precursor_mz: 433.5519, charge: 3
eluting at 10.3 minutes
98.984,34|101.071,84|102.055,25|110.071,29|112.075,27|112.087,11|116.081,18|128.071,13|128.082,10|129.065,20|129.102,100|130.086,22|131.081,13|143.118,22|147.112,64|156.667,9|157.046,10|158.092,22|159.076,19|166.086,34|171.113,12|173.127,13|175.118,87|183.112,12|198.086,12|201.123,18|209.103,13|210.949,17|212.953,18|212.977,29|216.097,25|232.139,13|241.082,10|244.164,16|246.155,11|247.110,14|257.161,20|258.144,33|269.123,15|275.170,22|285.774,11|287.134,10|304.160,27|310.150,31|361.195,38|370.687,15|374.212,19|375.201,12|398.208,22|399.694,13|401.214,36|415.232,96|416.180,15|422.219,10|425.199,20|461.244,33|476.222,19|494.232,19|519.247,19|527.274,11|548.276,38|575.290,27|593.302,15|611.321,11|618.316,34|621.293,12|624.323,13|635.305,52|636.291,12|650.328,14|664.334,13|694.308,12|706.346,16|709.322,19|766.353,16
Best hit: AHTPSVASSSQAR [confident]
Chemical formula: C52H87N19O20; Theoretical neutral mass: 1297.6375 Da; Intensity explained: 33%; Protein match: Dedicator of cytokinesis 8 (DOCK8, E1BNA6); Position in protein: 348-360; Protein's organism: Bos taurus
Assignments:
mz,ion
101.071,immonium Q
110.071,immonium H
112.087,immonium R-17
158.092,y1-17
175.118,y1
209.103,b2
246.155,y2
258.144,internal-SVA
269.123,internal-SQA-18
287.134,internal-SQA
310.150,b3
374.212,y3
461.244,y4
476.222,b5-18
494.232,b5
548.276,y5
575.290,b6-18
593.302,b6
635.305,y6
664.334,b7
706.346,y7

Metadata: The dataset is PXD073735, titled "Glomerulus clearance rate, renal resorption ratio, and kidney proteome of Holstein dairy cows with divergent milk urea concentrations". Species: Bos taurus. Recorded for this sample: strain: German Holstein; material: kidney cortex and medulla; medium: total mixed ration, 15% crude protein. Digestion enzyme: trypsin. MS/MS acquired on Q Exactive HF.